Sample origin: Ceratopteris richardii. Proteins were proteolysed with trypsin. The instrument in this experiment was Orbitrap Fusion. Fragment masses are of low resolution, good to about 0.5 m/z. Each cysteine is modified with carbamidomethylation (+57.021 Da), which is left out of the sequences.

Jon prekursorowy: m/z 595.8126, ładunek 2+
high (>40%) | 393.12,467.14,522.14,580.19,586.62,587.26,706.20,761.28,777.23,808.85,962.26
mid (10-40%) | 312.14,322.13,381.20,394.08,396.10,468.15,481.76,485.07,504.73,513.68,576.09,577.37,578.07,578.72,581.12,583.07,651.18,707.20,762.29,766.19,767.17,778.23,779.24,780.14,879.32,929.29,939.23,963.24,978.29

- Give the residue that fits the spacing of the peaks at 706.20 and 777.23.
  A residue mass of 71.04, that of alanine (A), matches the observed gap of 71.03.

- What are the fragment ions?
  322.13: y2+, 393.12: y3+, 394.08: y3+ 13C, 396.10: b4-H2O+, 467.14: b5-H2O+, 468.15: b5-H2O+ 13C, 481.76: y9++, 485.07: b5+, 522.14: y4+, 576.09: y5-NH3+, 580.19: b6-H2O+, 586.62: precursor-H2O++, 651.18: b7-H2O+, 706.20: y6+, 707.20: y6+ 13C, 777.23: y7+, 778.23: y7+ 13C, 780.14: b8-H2O+, 962.26: y9+, 963.24: y9+ 13C

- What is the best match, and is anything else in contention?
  {"EVGQALAEAFR": "99%"}

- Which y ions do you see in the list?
  y2, y3, y4, y6, y7 and y9.

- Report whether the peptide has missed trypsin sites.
  Count: 0.

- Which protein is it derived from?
  NADP-dependent oxidoreductase domain-containing protein (KP509_06G069100, A0A8T2UPT4), residues 55 to 65.